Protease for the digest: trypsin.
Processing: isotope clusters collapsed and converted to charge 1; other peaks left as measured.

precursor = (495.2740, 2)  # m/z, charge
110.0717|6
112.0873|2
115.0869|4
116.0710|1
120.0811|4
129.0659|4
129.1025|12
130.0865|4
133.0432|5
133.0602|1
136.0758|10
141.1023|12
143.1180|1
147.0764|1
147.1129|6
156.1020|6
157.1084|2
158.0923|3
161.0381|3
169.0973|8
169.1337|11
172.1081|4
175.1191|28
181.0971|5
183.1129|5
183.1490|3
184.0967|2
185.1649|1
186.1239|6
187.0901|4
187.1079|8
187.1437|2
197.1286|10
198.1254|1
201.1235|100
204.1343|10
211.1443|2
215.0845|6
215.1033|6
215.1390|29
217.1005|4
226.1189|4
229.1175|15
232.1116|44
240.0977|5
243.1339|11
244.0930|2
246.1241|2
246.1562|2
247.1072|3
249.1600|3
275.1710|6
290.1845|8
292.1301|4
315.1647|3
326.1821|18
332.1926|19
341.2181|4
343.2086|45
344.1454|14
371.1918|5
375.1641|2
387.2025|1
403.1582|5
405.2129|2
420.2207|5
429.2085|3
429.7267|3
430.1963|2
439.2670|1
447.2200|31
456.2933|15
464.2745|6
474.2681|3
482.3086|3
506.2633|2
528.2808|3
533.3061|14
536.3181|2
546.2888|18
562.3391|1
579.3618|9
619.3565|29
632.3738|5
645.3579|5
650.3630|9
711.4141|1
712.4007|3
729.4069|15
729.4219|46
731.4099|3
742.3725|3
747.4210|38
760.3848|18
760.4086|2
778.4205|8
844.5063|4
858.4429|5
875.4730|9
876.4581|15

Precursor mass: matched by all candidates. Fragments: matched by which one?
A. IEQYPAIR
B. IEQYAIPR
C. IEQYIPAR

C, namely IEQYIPAR.

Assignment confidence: high
Peak annotations: 112.09 immonium R-NH3; 136.08 immonium Y; 157.11 y1-H2O; 158.09 y1-NH3; 175.12 y1; 215.14 a2; 243.13 b2; 246.16 y2; 326.18 y3-NH3; 343.21 y3; 371.19 b3; 405.21 int. QYI; 429.73 y7-H2O²⁺; 439.27 y4-NH3; 456.29 y4; 619.36 y5; 747.42 y6; 858.44 y7-H2O; 876.46 y7